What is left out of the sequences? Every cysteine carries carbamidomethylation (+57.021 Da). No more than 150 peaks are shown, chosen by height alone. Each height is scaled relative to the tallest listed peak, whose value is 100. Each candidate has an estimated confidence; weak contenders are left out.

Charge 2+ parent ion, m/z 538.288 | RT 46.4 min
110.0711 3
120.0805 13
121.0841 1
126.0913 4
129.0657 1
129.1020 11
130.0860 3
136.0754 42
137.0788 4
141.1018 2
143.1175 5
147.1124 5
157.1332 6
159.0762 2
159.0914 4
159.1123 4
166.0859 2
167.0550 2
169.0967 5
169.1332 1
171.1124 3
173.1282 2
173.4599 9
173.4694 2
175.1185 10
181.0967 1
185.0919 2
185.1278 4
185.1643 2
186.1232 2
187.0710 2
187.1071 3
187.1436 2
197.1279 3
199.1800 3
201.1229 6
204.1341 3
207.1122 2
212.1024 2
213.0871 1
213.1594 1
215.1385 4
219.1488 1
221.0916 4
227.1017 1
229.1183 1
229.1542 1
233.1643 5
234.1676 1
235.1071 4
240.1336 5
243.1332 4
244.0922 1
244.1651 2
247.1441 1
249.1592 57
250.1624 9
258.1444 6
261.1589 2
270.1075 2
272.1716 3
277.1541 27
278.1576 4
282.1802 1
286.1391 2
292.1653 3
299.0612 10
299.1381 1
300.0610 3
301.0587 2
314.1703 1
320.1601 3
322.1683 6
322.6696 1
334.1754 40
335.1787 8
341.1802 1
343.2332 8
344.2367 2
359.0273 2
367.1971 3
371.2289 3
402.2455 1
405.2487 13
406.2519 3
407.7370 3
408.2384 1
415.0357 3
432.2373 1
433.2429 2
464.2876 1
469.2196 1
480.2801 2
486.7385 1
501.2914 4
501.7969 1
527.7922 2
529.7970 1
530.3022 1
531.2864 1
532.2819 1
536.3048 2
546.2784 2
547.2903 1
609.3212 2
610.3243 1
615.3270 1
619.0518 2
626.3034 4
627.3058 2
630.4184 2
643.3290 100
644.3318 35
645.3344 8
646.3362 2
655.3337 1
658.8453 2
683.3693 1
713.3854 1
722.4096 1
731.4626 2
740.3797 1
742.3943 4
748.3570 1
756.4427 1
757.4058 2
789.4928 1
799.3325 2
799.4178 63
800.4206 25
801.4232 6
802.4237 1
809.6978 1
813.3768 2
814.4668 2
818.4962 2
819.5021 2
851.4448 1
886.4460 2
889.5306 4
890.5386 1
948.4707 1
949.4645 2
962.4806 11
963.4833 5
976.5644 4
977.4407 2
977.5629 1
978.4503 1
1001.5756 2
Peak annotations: 643.3290 is y5; 799.4178 is y7; 249.1592 is a2; 136.0754 is immonium Y; 334.1754 is b3; 644.3318 is y5 M+1; 277.1541 is b2; 800.4206 is y7 M+1; 405.2487 is a4; 962.4806 is y8; 175.1185 is y1; 250.1624 is a2 M+1; 645.3344 is y5 M+2; 335.1787 is b3 M+1; 801.4232 is y7 M+2; 322.1683 is y5++; 963.4833 is y8 M+1; 221.0916 is int(YG); 137.0788 is immonium Y M+1; 742.3943 is y6; 278.1576 is b2 M+1; 626.3034 is y5-NH3; 159.0914 is immonium W; 320.1601 is int(YGV); 197.1279 is int(VP); 406.2519 is a4 M+1; 646.3362 is y5 M+3; 546.2784 is y4; 212.1024 is int(PN); 433.2429 is b4; 627.3058 is y5-NH3 M+1; 802.4237 is y7 M+3; 322.6696 is y5++ M+1; 169.1332 is int(VP-CO); 432.2373 is y3; 469.2196 is int(PNWA)
Proposed sequence: LYGVPNWAR
ID confidence: 0.99
Modifications: none; Formula: C51H74N14O12; Share of listed intensity explained: 64%; Bond coverage: 7 of 8; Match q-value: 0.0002; Measured neutral mass: 1074.561 Da; Order not shown by the fragments: W7-A8

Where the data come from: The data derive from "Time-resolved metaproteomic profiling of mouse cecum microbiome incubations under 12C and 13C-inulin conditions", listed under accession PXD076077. The protease here was trypsin. How were the spectra acquired? On Orbitrap Fusion, using HCD.